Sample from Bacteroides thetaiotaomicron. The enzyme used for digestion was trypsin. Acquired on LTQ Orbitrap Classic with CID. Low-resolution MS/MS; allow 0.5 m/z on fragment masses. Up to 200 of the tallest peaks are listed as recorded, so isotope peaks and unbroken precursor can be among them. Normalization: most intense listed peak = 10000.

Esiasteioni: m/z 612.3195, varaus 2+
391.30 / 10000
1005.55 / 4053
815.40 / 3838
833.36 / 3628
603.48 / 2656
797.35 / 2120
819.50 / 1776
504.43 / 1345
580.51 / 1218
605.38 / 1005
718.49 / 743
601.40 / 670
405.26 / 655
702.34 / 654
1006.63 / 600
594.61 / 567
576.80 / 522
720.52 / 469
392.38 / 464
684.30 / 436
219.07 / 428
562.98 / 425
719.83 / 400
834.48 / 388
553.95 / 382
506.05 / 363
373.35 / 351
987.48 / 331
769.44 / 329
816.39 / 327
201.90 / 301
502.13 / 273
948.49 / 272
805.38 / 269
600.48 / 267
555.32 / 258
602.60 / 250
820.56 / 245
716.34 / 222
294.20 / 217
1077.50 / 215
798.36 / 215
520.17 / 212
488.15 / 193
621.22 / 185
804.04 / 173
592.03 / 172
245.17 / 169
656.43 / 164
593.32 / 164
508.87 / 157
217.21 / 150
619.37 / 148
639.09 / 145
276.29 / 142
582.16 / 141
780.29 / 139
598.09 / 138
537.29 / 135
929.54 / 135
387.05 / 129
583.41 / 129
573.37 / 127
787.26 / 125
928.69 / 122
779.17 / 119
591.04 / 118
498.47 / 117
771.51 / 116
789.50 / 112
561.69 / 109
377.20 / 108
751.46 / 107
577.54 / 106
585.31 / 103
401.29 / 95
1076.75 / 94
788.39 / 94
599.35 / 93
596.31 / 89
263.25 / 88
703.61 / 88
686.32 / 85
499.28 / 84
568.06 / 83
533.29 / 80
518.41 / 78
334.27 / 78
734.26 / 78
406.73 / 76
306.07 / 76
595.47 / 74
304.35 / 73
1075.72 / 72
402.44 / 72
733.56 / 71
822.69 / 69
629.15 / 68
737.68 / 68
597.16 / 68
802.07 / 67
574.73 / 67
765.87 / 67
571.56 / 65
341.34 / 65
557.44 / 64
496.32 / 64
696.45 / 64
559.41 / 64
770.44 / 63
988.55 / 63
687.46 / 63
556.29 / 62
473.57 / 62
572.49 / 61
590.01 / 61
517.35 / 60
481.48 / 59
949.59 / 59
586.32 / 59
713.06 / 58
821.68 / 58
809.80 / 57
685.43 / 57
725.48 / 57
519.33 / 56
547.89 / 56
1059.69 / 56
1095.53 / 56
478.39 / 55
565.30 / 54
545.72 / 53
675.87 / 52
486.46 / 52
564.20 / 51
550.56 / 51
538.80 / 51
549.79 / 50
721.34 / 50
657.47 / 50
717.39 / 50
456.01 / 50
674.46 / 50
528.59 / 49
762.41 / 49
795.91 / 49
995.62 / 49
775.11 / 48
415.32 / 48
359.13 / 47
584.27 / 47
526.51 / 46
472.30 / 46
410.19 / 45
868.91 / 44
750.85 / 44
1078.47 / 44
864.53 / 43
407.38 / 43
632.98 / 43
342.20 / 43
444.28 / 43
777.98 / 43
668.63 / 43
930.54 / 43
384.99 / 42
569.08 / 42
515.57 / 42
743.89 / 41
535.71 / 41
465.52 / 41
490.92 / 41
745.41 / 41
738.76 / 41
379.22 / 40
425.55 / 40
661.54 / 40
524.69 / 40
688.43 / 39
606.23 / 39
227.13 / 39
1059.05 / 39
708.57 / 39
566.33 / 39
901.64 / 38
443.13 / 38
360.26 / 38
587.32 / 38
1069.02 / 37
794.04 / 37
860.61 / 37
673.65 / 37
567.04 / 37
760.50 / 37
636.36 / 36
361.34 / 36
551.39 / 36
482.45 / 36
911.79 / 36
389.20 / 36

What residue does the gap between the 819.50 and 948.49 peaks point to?
For a gap of 128.99, the match is glutamate (E), with residue mass 129.04.

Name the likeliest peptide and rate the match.
- AM[Oxidation]GETITIPFK [99%]

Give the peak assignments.
219.07 b2, 294.20 y2, 373.35 y3-H2O, 391.30 y3, 392.38 y3 isotope, 405.26 b4, 504.43 y4, 506.05 b5, 576.80 y10 2+, 601.40 b6-H2O, 603.48 prec-H2O 2+, 605.38 y5, 606.23 y5 isotope, 702.34 b7-H2O, 718.49 y6, 720.52 b7, 721.34 b7 isotope, 805.38 a8, 815.40 b8-H2O, 816.39 b8-H2O isotope, 819.50 y7, 820.56 y7 isotope, 833.36 b8, 834.48 b8 isotope, 948.49 y8, 949.59 y8 isotope, 987.48 y9-H2O, 988.55 y9-H2O isotope, 1005.55 y9, 1006.63 y9 isotope, 1077.50 b10, 1078.47 b10 isotope

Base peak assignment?
It is y3 at m/z 391.30: the last 3 residues (PFK), charge 1+.

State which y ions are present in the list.
y2, y3, y4, y5, y6, y7, y8, y9 and y10.

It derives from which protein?
Discoidin domain-containing protein (KHY35_18850, A0A943HT52), residues 250 to 260; it is shared, with other genes numbering 7.

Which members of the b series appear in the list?
b2, b4, b5, b7, b8 and b10.